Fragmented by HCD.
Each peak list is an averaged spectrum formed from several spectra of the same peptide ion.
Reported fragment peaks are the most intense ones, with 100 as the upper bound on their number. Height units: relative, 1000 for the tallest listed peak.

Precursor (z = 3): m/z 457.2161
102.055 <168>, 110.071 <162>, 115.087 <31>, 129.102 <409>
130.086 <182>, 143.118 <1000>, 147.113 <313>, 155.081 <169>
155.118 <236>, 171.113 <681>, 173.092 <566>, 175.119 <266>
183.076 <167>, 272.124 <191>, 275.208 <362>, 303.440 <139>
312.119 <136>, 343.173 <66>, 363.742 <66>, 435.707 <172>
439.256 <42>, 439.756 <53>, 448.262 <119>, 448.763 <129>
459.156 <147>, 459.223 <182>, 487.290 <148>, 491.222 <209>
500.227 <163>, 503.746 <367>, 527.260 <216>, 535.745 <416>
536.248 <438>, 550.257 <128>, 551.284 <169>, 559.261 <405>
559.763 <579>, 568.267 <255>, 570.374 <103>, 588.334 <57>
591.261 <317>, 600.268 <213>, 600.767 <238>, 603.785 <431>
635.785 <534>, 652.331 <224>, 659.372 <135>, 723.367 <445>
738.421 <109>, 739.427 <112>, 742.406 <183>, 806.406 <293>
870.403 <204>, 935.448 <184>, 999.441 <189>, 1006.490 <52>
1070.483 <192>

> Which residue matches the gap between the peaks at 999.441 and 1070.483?
With a residue mass of 71.037, alanine (A) matches the gap of 71.042.

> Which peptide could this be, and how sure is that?
VAEAEM(+15.99)ATM(+15.99)EKK (confidence 99%)

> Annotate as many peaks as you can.
y(1) at 147.113, y(2) at 275.208, y(4) at 551.284, y(5) at 652.331, y(6) at 723.367, y(7) at 870.403, y(7)(2+) at 435.707, y(8) at 999.441, y(9) at 1070.483, y(9)(2+) at 535.745, y(10)(2+) at 600.268, y(11)(2+) at 635.785, b(2) at 171.113, y(1)-H2O at 129.102, y(1)-NH3 at 130.086, y(4)-CH4SO at 487.290, y(5)-CH4SO at 588.334, y(6)-CH4SO at 659.372, y(7)-CH4SO at 806.406, y(8)-CH4SO at 935.448, y(8)-H2O(2+) at 491.222, y(9)-CH4SO at 1006.490, y(9)-CH4SO(2+) at 503.746, y(10)-CH4SO(2+) at 568.267, y(10)-H2O(2+) at 591.261, y(11)-CH4SO(2+) at 603.785, a(2) at 143.118, int AT-H2O at 155.081, int AT at 173.092, int AEA at 272.124, E immonium at 102.055, y(9)(2+) isotope at 536.248, y(10)(2+) isotope at 600.767